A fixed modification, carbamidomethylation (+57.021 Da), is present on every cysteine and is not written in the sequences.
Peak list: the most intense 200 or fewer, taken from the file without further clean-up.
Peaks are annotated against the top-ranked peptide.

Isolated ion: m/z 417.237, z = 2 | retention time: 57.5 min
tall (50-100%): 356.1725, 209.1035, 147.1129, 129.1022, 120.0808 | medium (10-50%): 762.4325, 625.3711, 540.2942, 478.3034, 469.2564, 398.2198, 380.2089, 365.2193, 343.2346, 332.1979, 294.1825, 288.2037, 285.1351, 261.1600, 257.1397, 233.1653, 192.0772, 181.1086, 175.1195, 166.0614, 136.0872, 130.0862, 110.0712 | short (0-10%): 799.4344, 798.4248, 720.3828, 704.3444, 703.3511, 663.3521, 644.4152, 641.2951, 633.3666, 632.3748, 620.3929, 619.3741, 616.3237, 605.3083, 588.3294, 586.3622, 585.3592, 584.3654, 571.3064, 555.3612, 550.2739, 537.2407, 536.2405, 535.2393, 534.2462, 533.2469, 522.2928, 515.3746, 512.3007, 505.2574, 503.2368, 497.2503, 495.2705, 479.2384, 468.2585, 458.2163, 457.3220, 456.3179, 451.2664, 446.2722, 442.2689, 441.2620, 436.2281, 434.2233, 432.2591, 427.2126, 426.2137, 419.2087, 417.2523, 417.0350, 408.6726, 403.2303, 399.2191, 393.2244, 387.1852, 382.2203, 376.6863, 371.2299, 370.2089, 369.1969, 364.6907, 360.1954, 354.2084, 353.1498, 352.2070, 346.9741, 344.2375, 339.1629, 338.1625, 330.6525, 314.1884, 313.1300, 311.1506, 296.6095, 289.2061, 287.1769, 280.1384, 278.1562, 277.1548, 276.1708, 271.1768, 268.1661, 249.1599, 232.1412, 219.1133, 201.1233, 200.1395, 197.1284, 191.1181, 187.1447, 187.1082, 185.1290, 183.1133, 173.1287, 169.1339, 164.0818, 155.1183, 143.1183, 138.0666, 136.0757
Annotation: 147.1129 is y1, 294.1825 is y2, 365.2193 is y3, 478.3034 is y4, 625.3711 is y5, 762.4325 is y6, 209.1035 is b2, 356.1725 is b3, 469.2564 is b4, 540.2942 is b5, 129.1022 is y1-H2O, 130.0862 is y1-NH3, 276.1708 is y2-H2O, 277.1548 is y2-NH3, 338.1625 is b3-H2O, 181.1086 is a2, 441.2620 is a4, 512.3007 is a5, 185.1290 is internal LA, 191.1181 is internal AF-CO, 219.1133 is internal AF, 233.1653 is internal FL-CO, 257.1397 is internal HF-CO, 261.1600 is internal FL, 285.1351 is internal HF, 332.1979 is internal FLA, 398.2198 is internal HFL, 110.0712 is H immonium, 120.0808 is F immonium, 278.1562 is y2-NH3 iso1, 339.1629 is b3-H2O iso1, 399.2191 is internal HFL iso1, 442.2689 is a4 iso1
Assignment: AHFLAFK
How sure: near certain, 99%
Elemental formula: C42H60N10O8; Theoretical neutral mass: 832.4596 Da; Matched intensity: 70%; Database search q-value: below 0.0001; Order taken from the database: none

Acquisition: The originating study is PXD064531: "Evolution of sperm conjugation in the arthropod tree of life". Sample conditions: organism: Cuerna striata; material: spermatostyles (pooled from several males); extract: SDS-PAGE gel slice, in-gel tryptic digest; fraction: gel slice 4. The peptides result from digestion with trypsin. Instrument used: Orbitrap Fusion Lumos.